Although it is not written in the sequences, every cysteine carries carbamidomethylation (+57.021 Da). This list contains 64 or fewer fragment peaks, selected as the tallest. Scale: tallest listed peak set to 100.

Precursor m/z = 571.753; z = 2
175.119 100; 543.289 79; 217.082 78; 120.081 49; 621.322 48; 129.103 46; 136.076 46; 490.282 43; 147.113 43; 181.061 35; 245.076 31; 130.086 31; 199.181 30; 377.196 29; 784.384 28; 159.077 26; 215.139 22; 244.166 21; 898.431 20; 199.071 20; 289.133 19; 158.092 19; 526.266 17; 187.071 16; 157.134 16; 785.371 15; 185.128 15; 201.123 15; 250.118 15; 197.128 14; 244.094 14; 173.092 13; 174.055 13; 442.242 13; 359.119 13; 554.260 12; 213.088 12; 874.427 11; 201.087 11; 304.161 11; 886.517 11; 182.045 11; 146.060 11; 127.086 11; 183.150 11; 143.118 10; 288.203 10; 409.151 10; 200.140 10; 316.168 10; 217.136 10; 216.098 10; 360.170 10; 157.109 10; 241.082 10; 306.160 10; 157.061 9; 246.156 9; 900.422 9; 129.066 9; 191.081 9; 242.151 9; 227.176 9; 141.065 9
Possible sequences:
1. DENYMIAMR: 0.99
Mods: none; Chemical formula: C47H75N13O16S2; Monoisotopic mass: 1141.4896 Da; Backbone bonds with an ion: 7 of 8; Protein's organism: Homo sapiens; Residues whose order the peaks leave open: D1-E2
Identified fragments: y1 at 175.119; y2 at 306.160; y3 at 377.196; y4 at 490.282; y5 at 621.322; y6 at 784.384; y7 at 898.431; b2 at 245.076; b3 at 359.119; y1-H2O at 157.109; y1-NH3 at 158.092; y2-NH3 at 289.133; y3-NH3 at 360.170; a2 at 217.082; int(MIA) at 316.168; imm. Y at 136.076

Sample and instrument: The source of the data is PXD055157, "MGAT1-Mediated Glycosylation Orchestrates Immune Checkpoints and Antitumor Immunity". The sample comes from Homo sapiens. Protease used: trypsin. Fragment spectra were generated by HCD and measured on Q Exactive Plus.